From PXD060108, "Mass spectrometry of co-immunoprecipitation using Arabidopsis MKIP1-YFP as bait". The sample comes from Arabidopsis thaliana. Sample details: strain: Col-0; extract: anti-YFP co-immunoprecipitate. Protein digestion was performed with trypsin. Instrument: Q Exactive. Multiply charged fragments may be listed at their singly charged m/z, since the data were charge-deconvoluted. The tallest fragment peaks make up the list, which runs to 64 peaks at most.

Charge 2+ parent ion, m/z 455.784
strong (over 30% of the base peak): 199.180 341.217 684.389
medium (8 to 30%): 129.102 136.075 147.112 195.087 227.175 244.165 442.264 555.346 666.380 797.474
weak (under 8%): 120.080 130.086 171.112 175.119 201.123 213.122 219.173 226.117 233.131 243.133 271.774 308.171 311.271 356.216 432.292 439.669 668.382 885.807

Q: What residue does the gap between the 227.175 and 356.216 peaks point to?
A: They sit 129.041 apart, and that matches glutamate (E) (residue mass 129.043).

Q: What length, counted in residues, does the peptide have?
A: The peptide has 8 residues.

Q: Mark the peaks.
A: 147.112 (y1), 244.165 (y2), 341.217 (y3), 442.264 (y4), 555.346 (y5), 684.389 (y6), 797.474 (y7), 227.175 (b2), 356.216 (b3), 129.102 (y1-18), 130.086 (y1-17), 213.122 (y4-17^2), 666.380 (y6-18), 199.180 (a2), 243.133 (internal LE)

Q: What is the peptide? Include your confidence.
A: LLEITPPK - near certain

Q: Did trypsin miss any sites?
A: Count: 0.

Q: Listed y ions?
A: y1, y2, y3, y4, y5, y6 and y7.

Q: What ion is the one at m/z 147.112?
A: m/z 147.112 represents y1, namely the last residue (K), charge 1+.